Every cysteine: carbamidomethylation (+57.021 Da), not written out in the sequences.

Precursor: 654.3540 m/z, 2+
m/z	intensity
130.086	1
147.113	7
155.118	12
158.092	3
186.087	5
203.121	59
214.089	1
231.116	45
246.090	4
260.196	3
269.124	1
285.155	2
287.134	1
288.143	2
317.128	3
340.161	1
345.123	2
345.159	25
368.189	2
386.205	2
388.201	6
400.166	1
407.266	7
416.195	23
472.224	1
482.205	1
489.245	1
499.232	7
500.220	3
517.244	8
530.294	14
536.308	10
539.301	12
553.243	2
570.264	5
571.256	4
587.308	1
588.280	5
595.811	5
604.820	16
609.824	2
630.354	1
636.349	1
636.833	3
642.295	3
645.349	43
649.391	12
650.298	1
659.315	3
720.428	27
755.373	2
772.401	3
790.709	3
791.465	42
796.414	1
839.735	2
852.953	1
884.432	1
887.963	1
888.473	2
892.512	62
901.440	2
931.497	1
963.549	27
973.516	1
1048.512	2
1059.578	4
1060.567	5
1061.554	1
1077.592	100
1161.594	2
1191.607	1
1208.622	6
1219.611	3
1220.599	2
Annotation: 130.086 (y1-NH3) | 147.113 (y1) | 158.092 (int. NA-CO) | 186.087 (int. NA) | 203.121 (a2) | 231.116 (b2) | 246.090 (int. MN) | 260.196 (y2) | 269.124 (int. NAT-H2O) | 287.134 (int. NAT) | 317.128 (int. MNA) | 345.159 (b3) | 388.201 (a4) | 407.266 (y3) | 416.195 (b4) | 489.245 (a5) | 499.232 (b5-H2O) | 500.220 (b5-NH3) | 517.244 (b5) | 530.294 (y10-H2O++) | 536.308 (y4) | 539.301 (y10++) | 570.264 (b6-H2O) | 571.256 (b6-NH3) | 588.280 (b6) | 595.811 (y11-H2O++) | 604.820 (y11++) | 642.295 (b7-NH3) | 645.349 (precursor-H2O++) | 649.391 (y5) | 659.315 (b7) | 720.428 (y6) | 755.373 (b8-NH3) | 772.401 (b8) | 791.465 (y7) | 892.512 (y8) | 901.440 (b9) | 963.549 (y9) | 1048.512 (b10) | 1059.578 (y10-H2O) | 1060.567 (y10-NH3) | 1077.592 (y10) | 1161.594 (b11) | 1191.607 (y11-NH3) | 1208.622 (y11)
Interpretation: VMNATAALEFLK (prob. 0.99)
Modifications: none
Formula: C59H98N14O17S
Intensity explained: 91%
Bonds covered: 11 of 11
Measured neutral mass: 1306.693 Da

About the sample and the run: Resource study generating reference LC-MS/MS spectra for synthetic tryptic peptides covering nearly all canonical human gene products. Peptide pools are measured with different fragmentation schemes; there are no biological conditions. Sample details: run type: standard. Fragmentation mode: HCD. Sample: chemically synthesised peptides.